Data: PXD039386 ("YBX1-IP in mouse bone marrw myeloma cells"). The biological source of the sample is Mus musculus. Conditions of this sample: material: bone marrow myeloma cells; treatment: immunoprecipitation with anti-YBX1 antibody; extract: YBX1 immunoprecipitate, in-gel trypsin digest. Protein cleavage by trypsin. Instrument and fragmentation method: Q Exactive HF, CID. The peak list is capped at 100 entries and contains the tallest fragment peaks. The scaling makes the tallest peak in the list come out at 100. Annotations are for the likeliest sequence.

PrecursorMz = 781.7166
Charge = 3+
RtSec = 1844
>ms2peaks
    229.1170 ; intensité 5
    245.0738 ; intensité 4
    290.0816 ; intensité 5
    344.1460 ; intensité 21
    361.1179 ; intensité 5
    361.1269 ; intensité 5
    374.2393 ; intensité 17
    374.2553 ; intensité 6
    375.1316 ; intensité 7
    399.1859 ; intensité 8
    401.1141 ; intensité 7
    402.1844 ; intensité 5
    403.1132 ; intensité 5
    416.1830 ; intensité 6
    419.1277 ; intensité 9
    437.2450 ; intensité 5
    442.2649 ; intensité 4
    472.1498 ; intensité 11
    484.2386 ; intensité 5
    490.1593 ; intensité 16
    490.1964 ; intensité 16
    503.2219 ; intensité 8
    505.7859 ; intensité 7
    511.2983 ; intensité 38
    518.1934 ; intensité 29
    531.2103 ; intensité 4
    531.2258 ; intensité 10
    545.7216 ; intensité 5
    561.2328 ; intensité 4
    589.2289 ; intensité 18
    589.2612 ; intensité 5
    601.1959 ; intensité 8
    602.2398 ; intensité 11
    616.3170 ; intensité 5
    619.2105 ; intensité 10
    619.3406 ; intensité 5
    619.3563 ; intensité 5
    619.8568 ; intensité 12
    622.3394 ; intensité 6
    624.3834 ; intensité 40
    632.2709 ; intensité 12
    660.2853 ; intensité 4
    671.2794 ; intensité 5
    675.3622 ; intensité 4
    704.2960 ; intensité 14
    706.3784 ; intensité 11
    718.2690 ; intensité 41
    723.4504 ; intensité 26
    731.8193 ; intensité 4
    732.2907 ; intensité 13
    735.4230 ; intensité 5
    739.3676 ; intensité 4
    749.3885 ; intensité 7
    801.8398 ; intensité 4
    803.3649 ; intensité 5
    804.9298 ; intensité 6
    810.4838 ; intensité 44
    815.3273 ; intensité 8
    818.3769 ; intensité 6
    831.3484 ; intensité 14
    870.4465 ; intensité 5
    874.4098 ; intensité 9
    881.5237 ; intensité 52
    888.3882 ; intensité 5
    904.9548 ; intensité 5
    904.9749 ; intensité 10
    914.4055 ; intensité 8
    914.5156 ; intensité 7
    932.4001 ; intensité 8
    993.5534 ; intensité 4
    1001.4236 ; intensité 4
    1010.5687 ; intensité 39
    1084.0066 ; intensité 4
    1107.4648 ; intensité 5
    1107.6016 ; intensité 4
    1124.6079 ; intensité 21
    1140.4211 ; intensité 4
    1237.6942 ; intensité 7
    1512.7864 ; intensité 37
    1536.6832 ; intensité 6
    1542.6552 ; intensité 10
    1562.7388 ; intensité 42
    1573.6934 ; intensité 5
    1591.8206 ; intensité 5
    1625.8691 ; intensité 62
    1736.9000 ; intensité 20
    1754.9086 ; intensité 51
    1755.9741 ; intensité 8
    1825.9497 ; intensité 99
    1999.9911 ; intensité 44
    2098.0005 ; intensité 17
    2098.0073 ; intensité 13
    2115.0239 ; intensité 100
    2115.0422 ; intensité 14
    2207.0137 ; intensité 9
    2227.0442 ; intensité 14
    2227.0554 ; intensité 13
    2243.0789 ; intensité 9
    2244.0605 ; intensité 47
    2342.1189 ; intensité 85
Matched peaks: 374.2393 [y3] | 511.2983 [y4] | 624.3834 [y5] | 723.4504 [y6] | 810.4838 [y7] | 881.5237 [y8] | 1010.5687 [y9] | 505.7859 [y9^2+] | 1124.6079 [y10] | 1237.6942 [y11] | 619.3563 [y11^2+] | 1999.9911 [y17] | 2115.0239 [y18] | 2244.0605 [y19] | 229.1170 [b2] | 344.1460 [b3] | 732.2907 [b6] | 993.5534 [y9-17] | 2098.0005 [y18-17] | 2227.0442 [y19-17] | 704.2960 [a6] | 561.2328 [int(E(+57.02)LTC(+57.02))]
Top candidate: VEDMAE(+57.02)LTC(+57.02)LNEASVLHNLK, probability 0.50; VEDM(+57.02)AELTC(+57.02)LNEASVLHNLK, probability 0.20
The fragments leave the site open.
Precursor neutral mass: 2342.128 Da